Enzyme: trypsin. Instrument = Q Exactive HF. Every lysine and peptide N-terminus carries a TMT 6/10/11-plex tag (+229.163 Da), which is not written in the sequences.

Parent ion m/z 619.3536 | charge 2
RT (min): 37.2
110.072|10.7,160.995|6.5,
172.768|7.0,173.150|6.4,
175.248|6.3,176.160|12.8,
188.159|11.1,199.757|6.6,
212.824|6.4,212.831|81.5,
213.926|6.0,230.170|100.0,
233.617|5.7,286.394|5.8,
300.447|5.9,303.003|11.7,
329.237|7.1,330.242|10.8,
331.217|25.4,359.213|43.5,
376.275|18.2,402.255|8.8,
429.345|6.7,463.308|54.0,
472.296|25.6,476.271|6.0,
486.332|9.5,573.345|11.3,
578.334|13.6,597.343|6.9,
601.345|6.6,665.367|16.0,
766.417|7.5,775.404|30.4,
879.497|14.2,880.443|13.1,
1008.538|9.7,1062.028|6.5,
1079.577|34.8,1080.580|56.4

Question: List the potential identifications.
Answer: ELTSDSK (99%)

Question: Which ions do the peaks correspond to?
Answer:
mz,ion
376.28,y1
463.31,y2
578.33,y3
665.37,y4
766.42,y5
879.50,y6
359.21,b1
472.30,b2
573.35,b3
775.40,b5
331.22,a1
230.17,intact tag